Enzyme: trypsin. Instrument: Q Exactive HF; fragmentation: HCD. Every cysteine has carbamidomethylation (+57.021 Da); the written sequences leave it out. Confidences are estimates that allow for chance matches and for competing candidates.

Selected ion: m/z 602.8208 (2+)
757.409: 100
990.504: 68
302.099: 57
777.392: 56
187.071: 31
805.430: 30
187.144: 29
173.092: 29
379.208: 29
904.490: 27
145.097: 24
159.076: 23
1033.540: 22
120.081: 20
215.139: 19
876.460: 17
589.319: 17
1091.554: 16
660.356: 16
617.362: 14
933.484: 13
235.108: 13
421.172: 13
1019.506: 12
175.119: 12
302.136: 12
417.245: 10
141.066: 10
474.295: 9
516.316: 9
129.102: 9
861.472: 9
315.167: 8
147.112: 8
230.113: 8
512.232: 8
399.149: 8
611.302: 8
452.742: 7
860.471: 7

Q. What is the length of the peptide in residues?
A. 11 residues.

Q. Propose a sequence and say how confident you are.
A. LTGGVCTVLER 0.99

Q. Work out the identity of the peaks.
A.
y1	175.119
a2	187.144
b2	215.139
int(TGGV)	315.167
y3	417.245
y4	516.316
y5	617.362
y6	777.392
y7	876.460
y8	933.484
y9	990.504
y10	1091.554

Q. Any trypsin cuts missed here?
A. No site was missed.

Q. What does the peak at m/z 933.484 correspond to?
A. What appears at m/z 933.484 is y8, namely the last 8 residues (GVCTVLER), charge 1+.

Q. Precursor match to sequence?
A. -0.9 ppm, based on a calculated m/z of 602.8214.

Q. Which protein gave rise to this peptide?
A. long-chain-fatty-acid--CoA ligase (F2P81_009300, A0A6A4SUB2), residues 283 to 293 (shared; other genes: 1).